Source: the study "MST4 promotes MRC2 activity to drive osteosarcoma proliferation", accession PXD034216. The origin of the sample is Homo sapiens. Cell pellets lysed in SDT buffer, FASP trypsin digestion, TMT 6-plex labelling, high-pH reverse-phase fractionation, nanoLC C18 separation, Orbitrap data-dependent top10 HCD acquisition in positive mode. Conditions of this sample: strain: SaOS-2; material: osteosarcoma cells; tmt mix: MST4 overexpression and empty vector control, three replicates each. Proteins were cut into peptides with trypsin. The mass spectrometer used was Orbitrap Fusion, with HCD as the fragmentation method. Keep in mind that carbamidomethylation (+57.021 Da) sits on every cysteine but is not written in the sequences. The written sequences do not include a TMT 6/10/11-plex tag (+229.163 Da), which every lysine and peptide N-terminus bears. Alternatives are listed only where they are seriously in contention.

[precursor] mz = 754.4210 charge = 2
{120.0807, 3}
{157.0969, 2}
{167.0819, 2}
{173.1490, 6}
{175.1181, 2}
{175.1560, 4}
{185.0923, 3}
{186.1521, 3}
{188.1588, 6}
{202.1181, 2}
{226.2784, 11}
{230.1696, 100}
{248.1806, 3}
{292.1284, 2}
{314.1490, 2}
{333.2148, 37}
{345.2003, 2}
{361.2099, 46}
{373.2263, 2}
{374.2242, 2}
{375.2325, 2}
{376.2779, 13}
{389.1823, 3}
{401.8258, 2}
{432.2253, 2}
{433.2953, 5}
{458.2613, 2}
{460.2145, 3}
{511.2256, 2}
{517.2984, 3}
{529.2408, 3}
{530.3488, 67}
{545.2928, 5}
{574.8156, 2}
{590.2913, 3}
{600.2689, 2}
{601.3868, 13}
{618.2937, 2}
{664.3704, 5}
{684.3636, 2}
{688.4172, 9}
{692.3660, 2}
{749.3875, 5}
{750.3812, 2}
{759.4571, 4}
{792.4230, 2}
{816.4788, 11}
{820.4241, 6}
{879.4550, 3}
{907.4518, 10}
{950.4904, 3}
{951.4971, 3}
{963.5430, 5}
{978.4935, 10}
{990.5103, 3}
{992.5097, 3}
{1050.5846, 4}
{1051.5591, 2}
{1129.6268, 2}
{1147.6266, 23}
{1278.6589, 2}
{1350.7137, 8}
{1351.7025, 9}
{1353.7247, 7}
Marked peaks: {"120.0807": "imm F", "157.0969": "internal PS-CO", "167.0819": "internal PS-H2O", "185.0923": "internal PS", "230.1696": "tag ion", "292.1284": "internal SFG", "333.2148": "a(1)+", "361.2099": "b(1)+", "376.2779": "y(1)+", "389.1823": "internal PSFG", "433.2953": "y(2)+", "458.2613": "b(2)+", "517.2984": "a(3)+", "530.3488": "y(3)+", "545.2928": "b(3)+", "601.3868": "y(4)+", "664.3704": "a(4)+", "688.4172": "y(5)+", "692.3660": "b(4)+", "749.3875": "b(5)+", "759.4571": "y(6)+", "792.4230": "a(6)+", "816.4788": "y(7)+", "820.4241": "b(6)+", "879.4550": "a(7)+", "907.4518": "b(7)+", "950.4904": "a(8)+", "951.4971": "a(8)+ iso1", "963.5430": "y(8)+", "978.4935": "b(8)+", "1050.5846": "y(9)+", "1129.6268": "y(10)-H2O+", "1147.6266": "y(10)+"}
Potential peptides: {"MPSFGASAPGK": "99%"}
Modifications: only the fixed ones | Chemical formula: C62[13C]8H112N14[15N]2O18S | Theoretical neutral mass: 1506.8270 Da | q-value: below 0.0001 | Order taken from the database: none